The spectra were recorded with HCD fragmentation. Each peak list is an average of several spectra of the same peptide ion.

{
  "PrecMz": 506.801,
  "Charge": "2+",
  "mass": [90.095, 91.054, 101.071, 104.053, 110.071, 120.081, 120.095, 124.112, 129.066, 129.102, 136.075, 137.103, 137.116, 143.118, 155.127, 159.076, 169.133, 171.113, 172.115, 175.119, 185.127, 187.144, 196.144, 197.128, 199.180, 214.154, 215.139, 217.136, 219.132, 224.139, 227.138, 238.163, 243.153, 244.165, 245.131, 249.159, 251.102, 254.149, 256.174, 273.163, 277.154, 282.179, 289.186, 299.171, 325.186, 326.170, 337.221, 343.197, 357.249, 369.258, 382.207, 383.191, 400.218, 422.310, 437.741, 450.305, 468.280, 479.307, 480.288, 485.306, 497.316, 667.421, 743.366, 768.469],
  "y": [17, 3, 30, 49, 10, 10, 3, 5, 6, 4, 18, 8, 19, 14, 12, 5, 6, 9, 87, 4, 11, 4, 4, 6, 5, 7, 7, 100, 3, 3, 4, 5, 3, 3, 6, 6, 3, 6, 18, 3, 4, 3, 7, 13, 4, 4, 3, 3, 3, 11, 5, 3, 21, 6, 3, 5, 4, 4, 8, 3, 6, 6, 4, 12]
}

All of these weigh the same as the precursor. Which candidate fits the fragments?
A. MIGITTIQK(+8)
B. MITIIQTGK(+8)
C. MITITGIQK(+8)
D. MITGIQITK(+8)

MITGIQITK(+8), listed as D.

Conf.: near certain, 99%
Assignments: 155.127 = y_1 | 256.174 = y_2 | 369.258 = y_3 | 497.316 = y_4 | 249.159 = y_4++ | 667.421 = y_6 | 768.469 = y_7 | 245.131 = b_2 | 137.116 = y_1-H2O | 238.163 = y_2-H2O | 479.307 = y_4-H2O | 480.288 = y_4-NH3 | 217.136 = a_2 | 299.171 = internal GIQ | 325.186 = internal QIT-H2O | 343.197 = internal QIT | 400.218 = internal TGIQ | 101.071 = imm(Q) | 104.053 = imm(M)